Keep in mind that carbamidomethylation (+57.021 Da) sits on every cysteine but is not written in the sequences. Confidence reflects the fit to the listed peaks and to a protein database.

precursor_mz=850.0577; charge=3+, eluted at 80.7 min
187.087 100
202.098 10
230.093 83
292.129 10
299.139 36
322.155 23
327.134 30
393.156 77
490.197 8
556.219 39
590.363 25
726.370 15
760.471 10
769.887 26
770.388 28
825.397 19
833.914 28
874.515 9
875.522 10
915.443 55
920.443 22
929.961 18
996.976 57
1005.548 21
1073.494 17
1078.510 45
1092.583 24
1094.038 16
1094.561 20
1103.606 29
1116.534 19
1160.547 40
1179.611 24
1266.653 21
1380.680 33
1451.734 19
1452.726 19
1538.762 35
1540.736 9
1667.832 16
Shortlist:
1. (+43.01)-WYYYYQSANSSSMNGLSSLRK [very strong]
Chemical formula: C113H162N30O36S
Mass error: +0.9 ppm
Bonds covered: 15 of 20
Protein: Zinc fingers and homeoboxes protein 1 (ZHX1, Q9UKY1)
Position in protein: 722-742
Precursor neutral mass: 2547.151 Da
Order not shown by the fragments: G15-L16, S17-K21
Assigned peaks: 590.363 is y5+ | 760.471 is y7+ +GL | 874.515 is y8+ +N | 1005.548 is y9+ +M | 1092.583 is y10+ +S | 1179.611 is y11+ +S | 1266.653 is y12+ +S | 1380.680 is y13+ +N | 1451.734 is y14+ +A | 726.370 is y14++ | 1538.762 is y15+ +S | 769.887 is y15++ | 833.914 is y16++ +Q | 915.443 is y17++ +Y | 996.976 is y18++ +Y | 1078.510 is y19++ +Y | 230.093 is b1+ +(+43.01)-W | 393.156 is b2+ +Y | 556.219 is b3+ +Y | 825.397 is y16-NH3++ | 202.098 is a1+ | 292.129 is int YQ | 299.139 is int YY-CO | 327.134 is int YY | 490.197 is int YYY | 770.388 is y15++ isotope | 875.522 is y8+ isotope | 1452.726 is y14+ isotope

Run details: The specimen is from Homo sapiens. Sample details: strain: U2OS; treatment: hydroxyurea; time: 2 h; extract: His10-SUMO-2 conjugate purification (denaturing). The proteins were cleaved with trypsin. The technique used to fragment the peptides was HCD.